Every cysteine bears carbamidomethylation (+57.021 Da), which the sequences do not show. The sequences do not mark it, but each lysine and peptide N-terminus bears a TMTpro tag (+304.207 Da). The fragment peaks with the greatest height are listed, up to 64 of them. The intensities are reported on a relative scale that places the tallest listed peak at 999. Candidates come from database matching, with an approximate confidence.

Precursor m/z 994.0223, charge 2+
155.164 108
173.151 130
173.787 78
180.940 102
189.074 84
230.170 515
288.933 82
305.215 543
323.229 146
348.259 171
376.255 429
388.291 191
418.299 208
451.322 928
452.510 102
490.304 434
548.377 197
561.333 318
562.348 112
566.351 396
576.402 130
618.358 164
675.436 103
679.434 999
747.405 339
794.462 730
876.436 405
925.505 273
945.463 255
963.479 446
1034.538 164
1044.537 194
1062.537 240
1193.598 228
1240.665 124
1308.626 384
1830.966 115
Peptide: EQQGEEM[Oxidation]RVEK
Reliability: 85%
Close rivals: none in contention
Modifications: oxidation on M7
Monoisotopic mass: 1986.0337 Da
Mass error: -1.9 ppm
Bond coverage: 4 of 10
Protein: DNA helicase B (Helb, Q6NVF4)
Precursor neutral mass: 1986.030 Da
Annotation:
- 679.434: y3
- 451.322: y1
- 305.215: cleaved tag
- 876.436: b5
- 1308.626: b8
- 747.405: b4
- 1240.665: y7
- 562.348: y2-H2O

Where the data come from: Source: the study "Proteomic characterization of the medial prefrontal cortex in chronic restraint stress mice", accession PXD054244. Biological source: Mus musculus. The proteins underwent trypsin digestion. The instrument was Orbitrap Fusion Lumos.